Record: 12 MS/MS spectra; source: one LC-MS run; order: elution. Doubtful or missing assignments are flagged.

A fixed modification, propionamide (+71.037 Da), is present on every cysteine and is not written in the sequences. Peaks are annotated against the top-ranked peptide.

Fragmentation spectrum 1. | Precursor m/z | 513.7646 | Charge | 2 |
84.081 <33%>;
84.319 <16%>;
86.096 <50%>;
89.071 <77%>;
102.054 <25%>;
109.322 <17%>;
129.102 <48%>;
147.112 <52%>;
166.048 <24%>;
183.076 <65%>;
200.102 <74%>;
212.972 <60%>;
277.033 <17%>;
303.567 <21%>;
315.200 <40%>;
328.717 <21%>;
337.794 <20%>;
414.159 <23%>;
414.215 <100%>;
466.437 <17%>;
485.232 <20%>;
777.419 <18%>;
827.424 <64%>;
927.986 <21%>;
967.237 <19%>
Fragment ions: -
Proposed peptides: no peptide assigned

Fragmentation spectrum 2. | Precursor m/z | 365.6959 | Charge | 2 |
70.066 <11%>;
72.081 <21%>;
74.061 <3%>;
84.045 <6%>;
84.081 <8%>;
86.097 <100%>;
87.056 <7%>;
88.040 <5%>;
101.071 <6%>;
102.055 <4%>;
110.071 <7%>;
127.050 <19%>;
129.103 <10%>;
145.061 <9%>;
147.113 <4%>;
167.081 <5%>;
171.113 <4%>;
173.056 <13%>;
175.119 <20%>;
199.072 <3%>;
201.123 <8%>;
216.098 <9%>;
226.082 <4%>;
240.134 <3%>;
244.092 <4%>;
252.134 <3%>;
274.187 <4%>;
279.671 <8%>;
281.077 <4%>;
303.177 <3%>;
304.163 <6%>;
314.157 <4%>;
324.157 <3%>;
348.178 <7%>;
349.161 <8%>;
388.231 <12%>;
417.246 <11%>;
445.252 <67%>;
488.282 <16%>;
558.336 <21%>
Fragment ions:
175.119  y(1)+ +R
274.187  y(2)+ +V
388.231  y(3)+ +N
445.252  y(4)+ +G
558.336  y(5)+ +L
279.671  y(5)++
173.056  b(2)+ +GD
145.061  a(2)+
171.113  LG internal
72.081  imm(V)
86.097  imm(L/I)
87.056  imm(N)
88.040  imm(D)
Proposed peptides:
* GDLGNVR 85%
Formula: C29H51N11O11
Mass error: +0.4 ppm

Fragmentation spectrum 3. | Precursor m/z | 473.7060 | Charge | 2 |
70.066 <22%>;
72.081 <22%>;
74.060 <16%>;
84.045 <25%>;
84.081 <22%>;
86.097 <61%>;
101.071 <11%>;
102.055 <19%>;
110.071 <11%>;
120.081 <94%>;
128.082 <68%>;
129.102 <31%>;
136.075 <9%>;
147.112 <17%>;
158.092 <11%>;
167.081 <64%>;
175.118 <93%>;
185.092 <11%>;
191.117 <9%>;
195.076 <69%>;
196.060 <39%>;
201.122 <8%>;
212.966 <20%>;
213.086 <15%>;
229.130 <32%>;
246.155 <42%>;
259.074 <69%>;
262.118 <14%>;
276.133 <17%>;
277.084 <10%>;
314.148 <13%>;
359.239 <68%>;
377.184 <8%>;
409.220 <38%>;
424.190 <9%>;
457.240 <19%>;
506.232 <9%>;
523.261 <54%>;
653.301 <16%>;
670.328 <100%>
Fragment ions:
175.118  y(1)+ +R
246.155  y(2)+ +A
409.220  y(3)+ +Y
523.261  y(4)+ +N
670.328  y(5)+ +F
277.084  b(2)+ +EM(ox)
158.092  y(1)-NH3+
229.130  y(2)-NH3+
506.232  y(4)-NH3+
653.301  y(5)-NH3+
213.086  b(2)-CH4SO+
259.074  b(2)-H2O+
102.055  a(1)+
262.118  FN internal
84.045  imm(E-H2O)
120.081  imm(F)
136.075  imm(Y)
Proposed peptides:
* EM(ox)FNYAR 90%
Formula: C41H59N11O13S
Mass error: -4.2 ppm

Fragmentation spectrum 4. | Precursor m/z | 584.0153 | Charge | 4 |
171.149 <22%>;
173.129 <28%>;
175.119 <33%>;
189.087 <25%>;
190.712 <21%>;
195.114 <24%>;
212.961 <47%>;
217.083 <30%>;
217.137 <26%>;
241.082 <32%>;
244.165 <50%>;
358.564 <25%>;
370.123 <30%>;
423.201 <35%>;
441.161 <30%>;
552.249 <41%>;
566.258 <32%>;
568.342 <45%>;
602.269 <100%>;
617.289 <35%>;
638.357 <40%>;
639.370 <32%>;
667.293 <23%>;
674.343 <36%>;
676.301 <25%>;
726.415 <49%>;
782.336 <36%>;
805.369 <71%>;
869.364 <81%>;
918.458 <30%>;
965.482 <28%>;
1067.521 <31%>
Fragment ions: -
Proposed peptides: unknown

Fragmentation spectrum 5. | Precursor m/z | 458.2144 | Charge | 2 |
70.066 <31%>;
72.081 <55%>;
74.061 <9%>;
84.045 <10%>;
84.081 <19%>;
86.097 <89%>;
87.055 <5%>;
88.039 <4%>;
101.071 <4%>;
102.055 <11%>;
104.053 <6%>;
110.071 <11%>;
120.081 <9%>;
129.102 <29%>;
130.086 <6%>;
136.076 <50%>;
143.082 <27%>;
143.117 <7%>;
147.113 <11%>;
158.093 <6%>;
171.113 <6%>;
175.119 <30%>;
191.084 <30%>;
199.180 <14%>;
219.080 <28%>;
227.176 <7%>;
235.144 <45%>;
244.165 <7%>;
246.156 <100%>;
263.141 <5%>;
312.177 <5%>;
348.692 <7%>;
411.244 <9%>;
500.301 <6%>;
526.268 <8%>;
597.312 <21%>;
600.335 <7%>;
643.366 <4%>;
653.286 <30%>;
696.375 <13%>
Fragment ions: -
Proposed peptides: unassigned

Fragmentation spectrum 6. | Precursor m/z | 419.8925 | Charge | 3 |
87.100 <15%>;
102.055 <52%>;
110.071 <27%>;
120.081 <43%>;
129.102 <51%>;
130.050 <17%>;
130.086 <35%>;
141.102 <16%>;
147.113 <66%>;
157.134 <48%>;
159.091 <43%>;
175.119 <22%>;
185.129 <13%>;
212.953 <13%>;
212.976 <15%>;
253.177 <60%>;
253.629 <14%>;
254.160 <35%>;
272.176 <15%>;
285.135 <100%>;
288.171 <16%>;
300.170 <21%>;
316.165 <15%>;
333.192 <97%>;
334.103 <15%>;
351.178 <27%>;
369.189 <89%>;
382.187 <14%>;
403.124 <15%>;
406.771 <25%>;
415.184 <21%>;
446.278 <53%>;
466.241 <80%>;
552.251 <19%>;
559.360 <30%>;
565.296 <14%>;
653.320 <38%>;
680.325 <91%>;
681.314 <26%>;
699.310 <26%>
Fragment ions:
147.113  y(1)+ +K
333.192  y(2)+ +W
446.278  y(3)+ +I
559.360  y(4)+ +I
285.135  b(2)+ +FH
382.187  b(3)+ +P
699.310  b(6)+ +STE
129.102  y(1)-H2O+
130.086  y(1)-NH3+
316.165  y(2)-NH3+
552.251  b(5)-H2O+
415.184  PSTE internal
102.055  imm(E)
110.071  imm(H)
120.081  imm(F)
159.091  imm(W)
Proposed peptides:
* FHPSTEIIWK 95%
Formula: C61H88N14O15
Mass error: +0.2 ppm

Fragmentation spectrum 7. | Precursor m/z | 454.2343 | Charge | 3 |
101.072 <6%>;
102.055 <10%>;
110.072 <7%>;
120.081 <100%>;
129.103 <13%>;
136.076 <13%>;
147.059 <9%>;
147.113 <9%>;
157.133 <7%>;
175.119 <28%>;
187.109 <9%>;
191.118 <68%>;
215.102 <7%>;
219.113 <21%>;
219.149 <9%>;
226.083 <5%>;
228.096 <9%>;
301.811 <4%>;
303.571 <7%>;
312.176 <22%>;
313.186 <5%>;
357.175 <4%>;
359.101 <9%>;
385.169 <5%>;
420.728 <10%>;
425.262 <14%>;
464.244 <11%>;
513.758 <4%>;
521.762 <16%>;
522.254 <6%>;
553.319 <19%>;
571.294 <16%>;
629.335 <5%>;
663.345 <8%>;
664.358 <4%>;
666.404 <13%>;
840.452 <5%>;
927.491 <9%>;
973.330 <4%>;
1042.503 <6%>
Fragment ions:
175.119  y(1)+ +R
312.176  y(2)+ +H
425.262  y(3)+ +L
553.319  y(4)+ +Q
666.404  y(5)+ +L
840.452  y(6)+ +C
420.728  y(6)++
927.491  y(7)+ +S
464.244  y(7)++
1042.503  y(8)+ +D
521.762  y(8)++
571.294  y(9)++ +V
219.113  b(2)+ +AF
191.118  a(2)+
187.109  VD-CO internal
215.102  VD internal
101.072  imm(Q)
110.072  imm(H)
120.081  imm(F)
Proposed peptides:
* AFVDSCLQLHR via the M+1 peak 90%
Formula: C59H94N18O17S

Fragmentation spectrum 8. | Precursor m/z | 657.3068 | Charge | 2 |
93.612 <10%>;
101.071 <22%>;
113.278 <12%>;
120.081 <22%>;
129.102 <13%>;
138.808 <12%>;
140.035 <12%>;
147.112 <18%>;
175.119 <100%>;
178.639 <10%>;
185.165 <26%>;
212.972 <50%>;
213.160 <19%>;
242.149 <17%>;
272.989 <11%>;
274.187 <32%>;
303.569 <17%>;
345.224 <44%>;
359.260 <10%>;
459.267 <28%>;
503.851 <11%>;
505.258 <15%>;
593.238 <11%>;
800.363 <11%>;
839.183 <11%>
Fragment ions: -
Proposed peptides: unknown

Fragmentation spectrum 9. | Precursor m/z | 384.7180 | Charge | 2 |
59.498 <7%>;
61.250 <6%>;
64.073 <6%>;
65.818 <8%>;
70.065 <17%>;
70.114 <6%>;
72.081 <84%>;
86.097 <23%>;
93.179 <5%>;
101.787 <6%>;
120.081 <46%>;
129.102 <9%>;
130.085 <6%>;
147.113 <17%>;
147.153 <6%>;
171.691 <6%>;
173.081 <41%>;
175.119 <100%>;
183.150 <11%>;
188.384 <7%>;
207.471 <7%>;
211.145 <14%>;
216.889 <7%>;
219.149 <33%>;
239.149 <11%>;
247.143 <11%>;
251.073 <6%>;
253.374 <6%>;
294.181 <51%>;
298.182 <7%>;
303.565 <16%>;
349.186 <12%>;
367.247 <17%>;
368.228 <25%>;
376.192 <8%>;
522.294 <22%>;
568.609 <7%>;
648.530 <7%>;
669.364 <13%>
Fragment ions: -
Proposed peptides: unknown

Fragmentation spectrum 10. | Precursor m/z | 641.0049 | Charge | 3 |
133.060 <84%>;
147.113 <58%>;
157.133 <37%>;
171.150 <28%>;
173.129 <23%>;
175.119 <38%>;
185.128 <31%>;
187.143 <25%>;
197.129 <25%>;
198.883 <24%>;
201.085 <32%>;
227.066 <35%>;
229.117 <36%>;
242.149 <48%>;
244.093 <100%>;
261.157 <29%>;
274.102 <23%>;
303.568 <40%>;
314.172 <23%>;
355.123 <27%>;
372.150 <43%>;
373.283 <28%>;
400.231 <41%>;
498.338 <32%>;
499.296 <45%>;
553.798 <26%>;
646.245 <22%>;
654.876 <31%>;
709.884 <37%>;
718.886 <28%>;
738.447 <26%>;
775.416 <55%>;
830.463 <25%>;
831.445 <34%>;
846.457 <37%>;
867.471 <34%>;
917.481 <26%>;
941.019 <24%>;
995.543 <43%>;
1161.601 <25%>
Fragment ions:
147.113  y(1)+ +K
373.283  y(3)+ +LL
187.143  y(3)++
738.447  y(6)+ +HLD
995.543  y(8)+ +QE
718.886  y(12)++
244.093  b(2)+ +DQ
372.150  b(3)+ +Q
553.798  y(9)-NH3++
709.884  y(12)-H2O++
830.463  y(14)-H2O++
227.066  b(2)-NH3+
355.123  b(3)-NH3+
314.172  LEA internal
Proposed peptides:
* DQQLEALQQEHLDLLK 90%
Formula: C83H137N23O29
Mass error: -1.2 ppm

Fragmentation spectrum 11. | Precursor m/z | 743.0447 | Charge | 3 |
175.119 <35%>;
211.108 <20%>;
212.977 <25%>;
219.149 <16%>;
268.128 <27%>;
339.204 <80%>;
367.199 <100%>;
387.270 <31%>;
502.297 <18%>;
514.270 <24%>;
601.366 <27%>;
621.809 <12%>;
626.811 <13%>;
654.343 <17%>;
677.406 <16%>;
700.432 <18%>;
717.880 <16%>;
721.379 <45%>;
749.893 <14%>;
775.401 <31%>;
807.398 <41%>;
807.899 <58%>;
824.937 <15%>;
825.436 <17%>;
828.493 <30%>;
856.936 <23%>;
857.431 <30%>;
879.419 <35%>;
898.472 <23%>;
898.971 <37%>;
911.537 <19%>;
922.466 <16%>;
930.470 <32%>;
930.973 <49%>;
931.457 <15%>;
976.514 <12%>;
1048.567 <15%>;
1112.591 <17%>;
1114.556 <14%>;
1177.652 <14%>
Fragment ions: -
Proposed peptides: not identified

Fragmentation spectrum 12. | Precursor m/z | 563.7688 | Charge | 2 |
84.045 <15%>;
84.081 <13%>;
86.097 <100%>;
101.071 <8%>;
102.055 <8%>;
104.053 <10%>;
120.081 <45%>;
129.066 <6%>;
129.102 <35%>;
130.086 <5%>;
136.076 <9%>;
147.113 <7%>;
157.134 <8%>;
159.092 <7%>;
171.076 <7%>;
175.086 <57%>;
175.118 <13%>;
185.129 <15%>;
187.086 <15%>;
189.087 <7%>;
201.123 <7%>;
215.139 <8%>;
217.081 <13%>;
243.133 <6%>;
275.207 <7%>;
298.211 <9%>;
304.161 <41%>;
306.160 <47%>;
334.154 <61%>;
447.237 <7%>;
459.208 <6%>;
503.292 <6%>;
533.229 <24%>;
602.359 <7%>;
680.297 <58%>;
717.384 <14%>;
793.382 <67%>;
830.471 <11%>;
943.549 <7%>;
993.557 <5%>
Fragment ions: -
Proposed peptides: unassigned

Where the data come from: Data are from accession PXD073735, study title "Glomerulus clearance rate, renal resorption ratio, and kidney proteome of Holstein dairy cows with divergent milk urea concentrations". In terms of species, the sample is from Bos taurus. Recorded for this sample: strain: German Holstein; material: kidney cortex and medulla; medium: total mixed ration, 15% crude protein. Proteins were proteolysed with trypsin. Instrument = Q Exactive HF.